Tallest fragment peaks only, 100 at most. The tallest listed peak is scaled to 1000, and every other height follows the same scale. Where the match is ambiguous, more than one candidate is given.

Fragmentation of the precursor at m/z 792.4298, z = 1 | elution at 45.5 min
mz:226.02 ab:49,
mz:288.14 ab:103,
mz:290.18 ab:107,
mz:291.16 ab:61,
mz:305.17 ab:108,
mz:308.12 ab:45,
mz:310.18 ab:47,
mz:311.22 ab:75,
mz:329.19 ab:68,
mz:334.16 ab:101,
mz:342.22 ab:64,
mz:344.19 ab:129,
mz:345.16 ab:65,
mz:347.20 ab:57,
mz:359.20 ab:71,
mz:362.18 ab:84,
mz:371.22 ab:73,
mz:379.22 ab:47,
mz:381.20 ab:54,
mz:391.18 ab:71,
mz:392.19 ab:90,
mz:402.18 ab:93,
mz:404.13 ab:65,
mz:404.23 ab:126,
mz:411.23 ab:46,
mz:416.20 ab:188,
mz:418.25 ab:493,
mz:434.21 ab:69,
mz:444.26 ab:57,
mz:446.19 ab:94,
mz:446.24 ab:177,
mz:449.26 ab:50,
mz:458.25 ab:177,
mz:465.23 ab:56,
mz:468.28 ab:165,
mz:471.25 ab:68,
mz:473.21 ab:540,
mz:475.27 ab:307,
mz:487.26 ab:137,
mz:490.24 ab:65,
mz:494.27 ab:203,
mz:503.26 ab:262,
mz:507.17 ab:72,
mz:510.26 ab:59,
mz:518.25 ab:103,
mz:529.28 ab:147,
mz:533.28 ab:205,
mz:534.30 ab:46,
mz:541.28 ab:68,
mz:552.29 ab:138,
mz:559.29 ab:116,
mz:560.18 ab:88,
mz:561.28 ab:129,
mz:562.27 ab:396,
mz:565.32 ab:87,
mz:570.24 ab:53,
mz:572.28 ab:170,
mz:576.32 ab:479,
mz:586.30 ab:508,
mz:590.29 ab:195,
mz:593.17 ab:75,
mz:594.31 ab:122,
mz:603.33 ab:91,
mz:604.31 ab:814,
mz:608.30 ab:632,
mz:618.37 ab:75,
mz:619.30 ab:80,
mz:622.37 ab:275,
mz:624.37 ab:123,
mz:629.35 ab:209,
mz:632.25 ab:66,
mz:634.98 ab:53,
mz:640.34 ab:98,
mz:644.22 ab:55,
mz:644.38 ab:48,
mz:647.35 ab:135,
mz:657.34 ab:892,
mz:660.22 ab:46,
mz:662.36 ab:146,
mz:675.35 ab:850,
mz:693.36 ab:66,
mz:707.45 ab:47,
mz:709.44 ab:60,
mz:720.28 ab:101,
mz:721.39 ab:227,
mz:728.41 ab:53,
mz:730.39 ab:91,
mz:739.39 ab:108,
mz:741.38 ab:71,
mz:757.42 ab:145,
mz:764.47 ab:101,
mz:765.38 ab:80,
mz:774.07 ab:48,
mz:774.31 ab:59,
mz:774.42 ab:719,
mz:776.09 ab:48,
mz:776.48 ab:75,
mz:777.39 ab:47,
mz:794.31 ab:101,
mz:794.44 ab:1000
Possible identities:
* ALGGFGTAV	0.99
Molecular formula: C36H57N9O11
Calculated mass: 791.4178 Da
Explained intensity: 44%
Bond coverage: 7 of 8
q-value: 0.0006
From protein: Pumilio homolog 1 (PUM1, Q14671)
Residues: 688-696
Identified fragments: 494.27 = y5 | 608.30 = y7 | 721.39 = y8 | 446.24 = b5 | 503.26 = b6 | 604.31 = b7 | 675.35 = b8 | 533.28 = y6-H2O | 590.29 = y7-H2O | 586.30 = b7-H2O | 657.34 = b8-H2O | 418.25 = a5 | 475.27 = a6 | 576.32 = a7 | 647.35 = a8 | 774.42 = parent-H2O

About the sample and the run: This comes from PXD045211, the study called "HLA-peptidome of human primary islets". The sample originates from Homo sapiens. Islets lysed by bead beating in IGEPAL buffer; HLA-I complexes immunoprecipitated with W6/32 beads, peptides acid-eluted, 5 kDa filtered, C18 cleaned; nanoElute Aurora C18 60 min gradient on timsTOF SCP, DDA-PASEF. Conditions of this sample: material: pancreatic islets; clinical group: non-diabetic donor; treatment: none (untreated); extract: HLA class I-bound peptides (W6/32 immunoprecipitation). The peptides under study were measured in the absence of a protease digestion step. For these measurements the instrument was timsTOF SCP.